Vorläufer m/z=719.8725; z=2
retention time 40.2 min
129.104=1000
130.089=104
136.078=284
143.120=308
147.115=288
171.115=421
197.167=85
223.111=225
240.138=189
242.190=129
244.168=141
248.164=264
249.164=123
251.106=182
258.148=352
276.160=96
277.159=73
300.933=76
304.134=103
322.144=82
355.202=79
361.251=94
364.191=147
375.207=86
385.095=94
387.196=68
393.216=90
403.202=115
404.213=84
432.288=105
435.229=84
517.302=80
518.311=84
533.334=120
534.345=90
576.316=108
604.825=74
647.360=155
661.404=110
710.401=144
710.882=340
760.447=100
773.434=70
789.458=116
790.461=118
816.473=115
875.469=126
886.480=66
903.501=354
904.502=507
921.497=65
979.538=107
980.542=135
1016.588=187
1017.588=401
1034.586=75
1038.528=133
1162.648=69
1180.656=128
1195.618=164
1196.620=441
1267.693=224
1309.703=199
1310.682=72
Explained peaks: 129.104 [y1-H2O]; 130.089 [y1-NH3]; 136.078 [imm. Y]; 147.115 [y1]; 576.316 [y5]; 604.825 [y11(2+)]; 647.360 [y6]; 760.447 [y7]; 875.469 [y8]; 1038.528 [y9]; 1309.703 [y12]
Ranked matches:
- ETGLYDLASEGRK: 90%
Mods: none
Chemical formula: C61H99N17O23
Mass error: +14.2 ppm
Share of listed intensity explained: 24%
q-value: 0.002
Source protein: Enolase (eno, A0A2R7ZY60)
Protein positions: 252-264
Order not shown by the fragments: G3-L4, S9-R12
Another precursor seems to contribute: VASYLNQQTALTK (2+, m/z 718.90): 171.115 [b2]; 248.164 [y2]; 258.148 [b3]; 361.251 [y3]; 432.288 [y4]; 533.334 [y5]; 789.458 [y7]; 903.501 [y8]; 1016.588 [y9]

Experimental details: Recorded for this sample: material: bacterial cells; medium: meat simulation medium; time: exponential growth phase. Digestion of the proteins employed trypsin. Precursors were fragmented using HCD; instrument: Q Exactive HF-X.